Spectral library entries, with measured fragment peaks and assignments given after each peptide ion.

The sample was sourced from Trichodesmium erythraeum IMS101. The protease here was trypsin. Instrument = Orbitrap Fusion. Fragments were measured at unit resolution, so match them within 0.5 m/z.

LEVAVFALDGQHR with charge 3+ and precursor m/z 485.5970
> '129.12','296'
> '130.11','229'
> '143.11','248'
> '171.05','385'
> '173.07','262'
> '175.00','557' y1
> '201.07','729'
> '215.12','681' a2
> '229.06','418'
> '235.02','312'
> '243.02','565' b2
> '288.14','275'
> '294.12','285' y2-H2O
> '295.07','315'
> '312.12','245' y2
> '353.15','232'
> '363.12','275' y6^2+
> '399.09','223' y7^2+ or y11-H2O^3+
> '406.70','226'
> '440.11','258' y3
> '472.14','332' y8^2+
> '497.17','990' y4
> '498.20','357' y4 iso1
> '500.25','314'
> '523.14','395'
> '550.14','276'
> '573.30','237'
> '595.21','435'
> '612.22','1000' y5
> '613.18','386' y5 iso1
> '614.23','318'
> '627.21','233'
> '725.29','966' y6
> '796.27','941' y7
> '797.34','414' y7 iso1
> '798.31','383'
> '812.29','309'
> '943.38','945' y8
> '944.36','397' y8 iso1
> '1042.48','377' y9
Match confidence: confident, 99%

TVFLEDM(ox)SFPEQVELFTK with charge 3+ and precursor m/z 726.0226
> '137.49','154'
> '173.09','1000' a2
> '176.06','158'
> '199.05','225'
> '200.99','412' b2
> '227.08','292'
> '233.07','248'
> '262.94','234'
> '324.13','159'
> '342.13','162'
> '348.05','234' b3
> '355.10','422'
> '356.09','160'
> '360.08','163'
> '395.09','158' y3
> '443.06','198' b4-H2O
> '461.16','244' b4
> '473.23','199'
> '486.04','166'
> '505.11','206'
> '508.29','168' y4
> '545.71','175' y9^2+
> '565.16','167'
> '574.16','205'
> '583.14','220' b10-H2O^2+
> '593.09','209'
> '619.21','163' y10^2+ or y5-H2O
> '637.24','393' y5
> '652.12','184'
> '696.24','193'
> '721.19','197' b12^2+
> '736.29','270' y6
> '748.28','204'
> '847.34','277' y7-NH3
> '864.35','183' y7
> '944.37','683'
> '945.43','206'
> '993.38','266' y8
> '1090.42','986' y9
> '1091.46','374' y9 iso1
Match confidence: confident, 99%

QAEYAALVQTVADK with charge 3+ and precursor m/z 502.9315
> '130.18','181'
> '136.06','347' imm Y
> '147.07','325' y1
> '173.16','179'
> '185.16','191'
> '200.13','161' b2
> '201.15','221'
> '228.12','198'
> '262.09','476' y2
> '311.18','306'
> '312.08','281'
> '329.14','393' b3
> '333.17','1000' y3
> '364.09','232'
> '382.14','165'
> '383.20','165'
> '432.18','551' y4
> '435.12','280'
> '475.11','314' b4-NH3
> '506.12','257'
> '515.17','170' y5-H2O
> '533.24','952' y5
> '534.23','281' y5 iso1
> '545.17','315' b5-H2O
> '546.11','615'
> '547.16','185'
> '563.15','284' b5
> '616.22','562' b6-H2O
> '617.19','454'
> '634.17','511' b6
> '635.16','179' b6 iso1
> '643.24','418'
> '644.23','936'
> '645.22','265'
> '661.27','718' y6
> '662.27','253' y6 iso1
> '729.24','224'
> '747.26','210' b7
> '760.31','588' y7
> '761.34','312' y7 iso1
Match confidence: confident, 99%

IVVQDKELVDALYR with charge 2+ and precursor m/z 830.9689
> '185.06','694' a2
> '213.07','676' b2
> '246.05','382'
> '251.06','652'
> '279.03','604'
> '284.11','366' a3
> '312.10','425' b3
> '522.20','903' y4
> '535.34','349'
> '546.17','353'
> '631.09','417'
> '666.23','490' b6-NH3
> '678.12','559'
> '698.99','465'
> '713.31','742'
> '719.14','400'
> '724.81','342'
> '725.30','424' y12^2+
> '726.39','339'
> '730.84','536'
> '736.28','534' y6
> '737.28','421'
> '761.28','729'
> '762.39','353'
> '765.94','359'
> '784.21','688'
> '788.67','491'
> '801.43','818'
> '804.97','467'
> '806.33','434'
> '812.82','387'
> '849.36','856' y7
> '850.18','583' y7 iso1
> '880.30','363'
> '958.18','498'
> '978.39','786' y8
> '1106.51','1000' y9
> '1221.52','752' y10
> '1222.48','545' y10 iso1
> '1448.61','425' y12
Match confidence: confident, 99%